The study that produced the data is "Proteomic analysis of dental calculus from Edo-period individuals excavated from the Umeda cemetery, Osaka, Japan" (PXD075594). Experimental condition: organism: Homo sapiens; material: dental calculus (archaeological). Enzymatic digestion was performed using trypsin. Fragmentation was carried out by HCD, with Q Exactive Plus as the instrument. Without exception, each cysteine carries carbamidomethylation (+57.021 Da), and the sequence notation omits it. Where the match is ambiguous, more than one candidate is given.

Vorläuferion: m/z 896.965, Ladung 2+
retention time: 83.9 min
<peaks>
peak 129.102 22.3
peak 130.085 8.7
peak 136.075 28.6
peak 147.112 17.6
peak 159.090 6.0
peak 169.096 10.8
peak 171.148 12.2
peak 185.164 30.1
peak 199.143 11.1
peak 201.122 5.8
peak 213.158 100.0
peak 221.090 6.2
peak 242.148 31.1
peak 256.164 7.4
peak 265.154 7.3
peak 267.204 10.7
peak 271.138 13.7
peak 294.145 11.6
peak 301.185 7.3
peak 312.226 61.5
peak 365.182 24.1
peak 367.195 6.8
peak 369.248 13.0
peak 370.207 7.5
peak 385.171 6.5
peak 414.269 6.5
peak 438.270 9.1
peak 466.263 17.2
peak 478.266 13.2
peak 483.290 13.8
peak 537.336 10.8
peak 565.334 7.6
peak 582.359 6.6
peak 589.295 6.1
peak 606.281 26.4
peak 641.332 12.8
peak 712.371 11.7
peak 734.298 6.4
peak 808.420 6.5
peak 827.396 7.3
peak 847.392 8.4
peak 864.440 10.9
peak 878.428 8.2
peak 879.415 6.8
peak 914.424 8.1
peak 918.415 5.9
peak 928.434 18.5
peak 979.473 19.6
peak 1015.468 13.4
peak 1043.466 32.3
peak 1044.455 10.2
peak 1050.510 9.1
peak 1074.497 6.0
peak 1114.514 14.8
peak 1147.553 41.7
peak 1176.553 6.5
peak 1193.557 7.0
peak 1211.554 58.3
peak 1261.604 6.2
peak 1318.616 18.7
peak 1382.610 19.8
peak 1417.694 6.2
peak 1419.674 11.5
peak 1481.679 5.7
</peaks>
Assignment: VLVVGNPAN(deam)TN(deam)AYIAM(ox)K - secure, 99%
Mods: deamidation on N9, deamidation on N11 and oxidation on M16
Matched intensity: 77%
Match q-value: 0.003
Observed mass: 1791.915 Da
Order taken from the database: V1-L2, G5-N6
Marked peaks:
| m/z | ion |
|---|---|
| 213.158 | b2 |
| 312.226 | b3 |
| 1211.554 | y11 |
| 1147.553 | y11-CH4SO |
| 1043.466 | y9 |
| 185.164 | a2 |
| 136.075 | immonium Y |
| 606.281 | y11(2+) |
| 365.182 | y3 |
| 129.102 | y1-H2O |
| 1382.610 | y13 |
| 979.473 | y9-CH4SO |
| 1318.616 | y13-CH4SO |
| 928.434 | y8 |
| 147.112 | y1 |
| 1114.514 | y10 |
| 271.138 | internal VGN |
| 478.266 | y4 |
| 369.248 | internal LVVG |
| 641.332 | y5 |
| 171.148 | internal VV-CO |
| 712.371 | y6 |
| 294.145 | y2 |
| 199.143 | internal VV |
| 864.440 | y8-CH4SO |
| 169.096 | internal PA |
| 1050.510 | y10-CH4SO |
| 130.085 | y1-NH3 |
| 565.334 | b6-NH3 |
| 370.207 | internal VVGN |
| 256.164 | internal VVG |
| 827.396 | y7 |
| 301.185 | y3-CH4SO |
| 1193.557 | y11-H2O |
| 582.359 | b6 |
| 385.171 | internal PAN(deam)T |
| 414.269 | y4-CH4SO |
| 1261.604 | y12-CH4SO |
| 1417.694 | y14-CH4SO |
| 1481.679 | y14 |